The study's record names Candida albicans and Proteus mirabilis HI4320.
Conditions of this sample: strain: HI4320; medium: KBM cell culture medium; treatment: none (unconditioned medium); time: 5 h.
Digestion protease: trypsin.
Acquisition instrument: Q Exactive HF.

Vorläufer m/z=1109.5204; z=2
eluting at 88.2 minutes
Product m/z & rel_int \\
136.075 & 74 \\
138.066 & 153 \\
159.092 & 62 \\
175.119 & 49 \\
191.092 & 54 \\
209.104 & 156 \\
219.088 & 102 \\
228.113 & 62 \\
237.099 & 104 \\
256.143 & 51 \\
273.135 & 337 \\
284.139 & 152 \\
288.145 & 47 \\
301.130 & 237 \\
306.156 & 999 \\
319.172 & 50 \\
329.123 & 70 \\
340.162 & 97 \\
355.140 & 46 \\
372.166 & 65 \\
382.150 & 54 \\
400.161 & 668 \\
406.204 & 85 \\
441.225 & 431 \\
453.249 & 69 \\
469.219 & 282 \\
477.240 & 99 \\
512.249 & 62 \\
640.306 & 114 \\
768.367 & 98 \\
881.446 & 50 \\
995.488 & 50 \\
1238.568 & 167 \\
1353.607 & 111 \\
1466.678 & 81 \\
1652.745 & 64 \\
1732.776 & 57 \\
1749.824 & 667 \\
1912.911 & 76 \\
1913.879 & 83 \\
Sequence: PAHYPWLDENNIQYASSGR [99%]
Calculated monoisotopic mass: 2217.0239 Da; Explained intensity: 74%; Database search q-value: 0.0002; Protein's organism: Proteus mirabilis; Observed mass: 2217.026 Da; Order not fixed by the main ion series: P1-H3, E9-N10, S17-G18
Explained peaks:
- imm Y, 136.075
- imm W, 159.092
- y1, 175.119
- internal AH, 209.104
- internal PW-CO, 256.143
- internal HY-CO, 273.135
- internal PW, 284.139
- b3-H2O, 288.145
- internal HY, 301.130
- b3, 306.156
- y3, 319.172
- internal AHY, 372.166
- y4, 406.204
- a4, 441.225
- b4, 469.219
- y5, 477.240
- internal PWLD, 512.249
- y6, 640.306
- y7, 768.367
- y8, 881.446
- y9, 995.488
- y11, 1238.568
- y12, 1353.607
- y13, 1466.678
- y14, 1652.745
- y15-NH3, 1732.776
- y15, 1749.824